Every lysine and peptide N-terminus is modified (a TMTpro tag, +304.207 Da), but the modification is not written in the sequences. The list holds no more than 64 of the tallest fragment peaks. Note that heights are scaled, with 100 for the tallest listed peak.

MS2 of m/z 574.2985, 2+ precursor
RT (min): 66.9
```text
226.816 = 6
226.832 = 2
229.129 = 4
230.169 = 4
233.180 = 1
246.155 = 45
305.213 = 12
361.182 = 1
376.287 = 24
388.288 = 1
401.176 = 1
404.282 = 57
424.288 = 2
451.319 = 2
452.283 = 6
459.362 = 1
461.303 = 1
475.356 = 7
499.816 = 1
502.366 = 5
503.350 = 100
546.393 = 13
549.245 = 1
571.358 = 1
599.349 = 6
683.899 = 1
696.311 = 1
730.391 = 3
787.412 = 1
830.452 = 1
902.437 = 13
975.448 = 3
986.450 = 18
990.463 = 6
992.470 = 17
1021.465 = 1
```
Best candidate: FFMGDAR (0.99)
Molecular formula: C46[13C]7H79N11[15N]2O13S; Cleavages seen: 5 of 6; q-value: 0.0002; Species: Bdellovibrio bacteriovorus
Identified fragments:
229.129 → y2-NH3
246.155 → y2
305.213 → whole tag
361.182 → y3
401.176 → y4-NH3
424.288 → a1
452.283 → b1
549.245 → y5
571.358 → a2
599.349 → b2
696.311 → y6
730.391 → b3
787.412 → b4
902.437 → b5

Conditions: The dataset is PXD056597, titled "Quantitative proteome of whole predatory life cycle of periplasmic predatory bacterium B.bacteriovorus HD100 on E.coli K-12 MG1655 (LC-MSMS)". In terms of species, the sample is from Bdellovibrio bacteriovorus HD100. Experimental condition: strain: HD100 and K-12 MG1655; material: cell pellet; genotype: wild type; medium: Ca/HEPES buffer. Proteolytic enzyme: trypsin. Note that the instrument was Orbitrap Fusion Lumos.